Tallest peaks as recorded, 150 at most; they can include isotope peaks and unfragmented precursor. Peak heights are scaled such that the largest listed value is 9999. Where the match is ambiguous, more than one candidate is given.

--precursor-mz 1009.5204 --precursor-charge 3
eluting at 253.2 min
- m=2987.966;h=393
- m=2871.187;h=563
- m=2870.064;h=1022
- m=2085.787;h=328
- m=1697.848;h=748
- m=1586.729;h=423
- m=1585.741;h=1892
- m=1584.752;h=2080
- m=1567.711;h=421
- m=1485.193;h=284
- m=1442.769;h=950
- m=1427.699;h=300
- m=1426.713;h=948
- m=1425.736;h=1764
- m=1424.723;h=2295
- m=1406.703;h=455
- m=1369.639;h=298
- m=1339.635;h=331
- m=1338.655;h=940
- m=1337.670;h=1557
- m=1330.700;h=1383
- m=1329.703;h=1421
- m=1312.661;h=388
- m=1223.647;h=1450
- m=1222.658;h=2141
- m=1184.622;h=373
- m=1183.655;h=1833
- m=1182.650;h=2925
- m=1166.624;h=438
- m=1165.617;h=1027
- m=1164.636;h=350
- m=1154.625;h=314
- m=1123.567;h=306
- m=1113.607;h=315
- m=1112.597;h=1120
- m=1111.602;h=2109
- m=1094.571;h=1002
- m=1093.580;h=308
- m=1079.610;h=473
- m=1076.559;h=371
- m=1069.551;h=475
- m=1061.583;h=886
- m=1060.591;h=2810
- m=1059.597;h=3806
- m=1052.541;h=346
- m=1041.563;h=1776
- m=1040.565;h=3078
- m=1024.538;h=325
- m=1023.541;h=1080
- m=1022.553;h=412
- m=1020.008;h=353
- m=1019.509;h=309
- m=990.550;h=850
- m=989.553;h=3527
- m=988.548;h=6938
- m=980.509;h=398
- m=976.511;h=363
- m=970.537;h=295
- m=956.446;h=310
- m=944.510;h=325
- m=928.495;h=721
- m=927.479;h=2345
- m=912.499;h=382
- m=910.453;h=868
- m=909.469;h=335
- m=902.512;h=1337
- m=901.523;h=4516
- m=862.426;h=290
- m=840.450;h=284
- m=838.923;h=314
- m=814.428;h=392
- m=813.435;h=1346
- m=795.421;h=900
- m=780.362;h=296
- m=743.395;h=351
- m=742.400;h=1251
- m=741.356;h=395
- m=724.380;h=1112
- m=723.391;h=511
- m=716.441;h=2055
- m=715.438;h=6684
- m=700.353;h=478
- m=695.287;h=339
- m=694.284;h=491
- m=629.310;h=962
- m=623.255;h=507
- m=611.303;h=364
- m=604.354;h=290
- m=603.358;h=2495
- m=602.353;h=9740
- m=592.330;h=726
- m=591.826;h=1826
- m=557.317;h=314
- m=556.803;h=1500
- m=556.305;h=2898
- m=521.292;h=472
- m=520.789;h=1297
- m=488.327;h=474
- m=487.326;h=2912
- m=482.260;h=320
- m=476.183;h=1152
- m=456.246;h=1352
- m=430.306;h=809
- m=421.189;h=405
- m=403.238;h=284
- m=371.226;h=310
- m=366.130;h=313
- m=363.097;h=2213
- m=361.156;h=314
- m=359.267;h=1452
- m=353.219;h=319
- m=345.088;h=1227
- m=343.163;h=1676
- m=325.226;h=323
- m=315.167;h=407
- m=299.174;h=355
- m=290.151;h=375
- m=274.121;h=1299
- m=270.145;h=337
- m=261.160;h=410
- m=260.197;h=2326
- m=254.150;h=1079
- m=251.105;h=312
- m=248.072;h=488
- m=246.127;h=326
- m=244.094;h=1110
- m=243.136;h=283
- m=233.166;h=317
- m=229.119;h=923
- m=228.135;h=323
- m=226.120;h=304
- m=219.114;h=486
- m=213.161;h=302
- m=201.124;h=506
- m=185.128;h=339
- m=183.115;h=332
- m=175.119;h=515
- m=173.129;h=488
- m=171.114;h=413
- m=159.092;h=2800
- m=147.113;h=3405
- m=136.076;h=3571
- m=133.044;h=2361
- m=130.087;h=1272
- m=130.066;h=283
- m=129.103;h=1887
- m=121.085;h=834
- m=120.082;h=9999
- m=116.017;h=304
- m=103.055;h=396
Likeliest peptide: LGTVEELANLAAFLC[+57.0215]SDYASWIN[+0.9840]GAVIK
Est. probability: 99%
Mods: carbamidomethylation on C15 and deamidation on N23
Formula: C137H212N32O43S
Calculated monoisotopic mass: 3025.5107 Da
Precursor mass error: +9.5 ppm
Share of listed intensity explained: 80%
Bond coverage: 24 of 27
Protein match: 2,4-dienoyl-CoA reductase [(3E)-enoyl-CoA-producing], mitochondrial (DECR1, Q16698)
Species: Homo sapiens
Observed mass: 3025.539 Da
Order taken from the database: L1-G2, T3-V4
Annotation: [(147.113, "y1 +K"), (260.197, "y2 +I"), (359.267, "y3 +V"), (430.306, "y4 +A"), (487.326, "y5 +G"), (602.353, "y6 +N[+0.9840]"), (715.438, "y7 +I"), (901.523, "y8 +W"), (988.548, "y9 +S"), (1059.597, "y10 +A"), (1222.658, "y11 +Y"), (1337.670, "y12 +D"), (1424.723, "y13 +S"), (1584.752, "y14 +C[+57.0215]"), (1697.848, "y15 +L"), (171.114, "b2 +LG"), (371.226, "b4 +TV"), (629.310, "b6 +EE"), (742.400, "b7 +L"), (813.435, "b8 +A"), (927.479, "b9 +N"), (1040.565, "b10 +L"), (1111.602, "b11 +A"), (1182.650, "b12 +A"), (1329.703, "b13 +F"), (1442.769, "b14 +L"), (129.103, "y1-H2O"), (130.087, "y1-NH3"), (970.537, "y9-H2O"), (1406.703, "y13-H2O"), (1567.711, "y14-NH3"), (254.150, "b3-H2O"), (353.219, "b4-H2O"), (482.260, "b5-H2O"), (611.303, "b6-H2O"), (724.380, "b7-H2O"), (795.421, "b8-H2O"), (909.469, "b9-H2O"), (910.453, "b9-NH3"), (1022.553, "b10-H2O"), (1023.541, "b10-NH3"), (1093.580, "b11-H2O"), (1094.571, "b11-NH3"), (1164.636, "b12-H2O"), (1165.617, "b12-NH3"), (1312.661, "b13-NH3"), (173.129, "int(TV-CO)"), (183.115, "int(TV-H2O)"), (185.128, "int(LA)"), (201.124, "int(TV)"), (213.161, "int(VI)"), (219.114, "int(AF)"), (228.135, "int(NL)"), (229.119, "int(VE)"), (233.166, "int(FL-CO)"), (243.136, "int(EL)"), (244.094, "int(N[+0.9840]GA)"), (246.127, "int(LC[+57.0215]-CO)"), (248.072, "int(C[+57.0215]S)"), (261.160, "int(FL)"), (274.121, "int(LC[+57.0215])"), (290.151, "int(AAF)"), (299.174, "int(LAN)"), (343.163, "int(N[+0.9840]GAV)"), (345.088, "int(C[+57.0215]SD-H2O)"), (361.156, "int(LC[+57.0215]S)"), (363.097, "int(C[+57.0215]SD)"), (366.130, "int(SDY)"), (403.238, "int(LAAF)"), (421.189, "int(FLC[+57.0215])"), (476.183, "int(LC[+57.0215]SD)"), (120.082, "imm(F)"), (133.044, "imm(C(cam))"), (136.076, "imm(Y)"), (159.092, "imm(W)"), (121.085, "imm(F) iso1"), (488.327, "y5 iso1"), (603.358, "y6 iso1"), (716.441, "y7 iso1"), (989.553, "y9 iso1"), (990.550, "y9 iso2"), (1024.538, "b10-NH3 iso1"), (1041.563, "b10 iso1"), (1060.591, "y10 iso1"), (1112.597, "b11 iso1"), (1113.607, "b11 iso2"), (1166.624, "b12-NH3 iso1"), (1183.655, "b12 iso1"), (1330.700, "b13 iso1"), (1425.736, "y13 iso1")]

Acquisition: The sample was obtained from Homo sapiens. Experimental condition: material: cell line; strain: TYKNU. For digestion, trypsin was used. MS2 fragmentation method: HCD.